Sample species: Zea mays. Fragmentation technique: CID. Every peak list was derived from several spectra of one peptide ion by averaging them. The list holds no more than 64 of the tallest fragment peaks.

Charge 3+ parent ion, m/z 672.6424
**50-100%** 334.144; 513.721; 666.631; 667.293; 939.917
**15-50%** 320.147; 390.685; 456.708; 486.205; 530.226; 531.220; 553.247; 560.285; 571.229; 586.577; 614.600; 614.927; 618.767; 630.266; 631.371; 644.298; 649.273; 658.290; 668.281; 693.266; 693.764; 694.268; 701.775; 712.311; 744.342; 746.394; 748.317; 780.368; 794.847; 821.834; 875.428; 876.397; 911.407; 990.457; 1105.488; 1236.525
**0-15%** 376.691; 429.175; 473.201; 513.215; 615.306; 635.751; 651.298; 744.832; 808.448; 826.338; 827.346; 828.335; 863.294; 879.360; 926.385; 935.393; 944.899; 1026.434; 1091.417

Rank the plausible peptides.
HGAYTHLMDDEDKENLK
Conf.: high, 99%

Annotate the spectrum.
* 667.293 = b6+
* 666.631 = precursor-H2O+++
* 939.917 = y16++
* 334.144 = b6++
* 513.721 = b9++
* 1236.525 = y10+
* 390.685 = b7++
* 1105.488 = y9+
* 631.371 = y5+
* 875.428 = y7+
* 530.226 = b5+
* 911.407 = b8+
* 571.229 = b10++
* 649.273 = b6-H2O+
* 618.767 = y10++
* 821.834 = b14++
* 990.457 = y8+
* 694.268 = b12++ 13C2
* 746.394 = y6+
* 553.247 = y9++
* 693.764 = b12++ 13C
* 748.317 = b13-H2O++
* 693.266 = b12++
* 780.368 = b7+
* 429.175 = b4+
* 926.385 = b16-H2O++
* 635.751 = b11++
* 473.201 = AYTH internal
* 1026.434 = b9+
* 935.393 = b16++

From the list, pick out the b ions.
b4, b5, b6, b7, b8, b9, b10, b11, b12, b14 and b16.

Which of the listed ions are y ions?
y5, y6, y7, y8, y9, y10 and y16.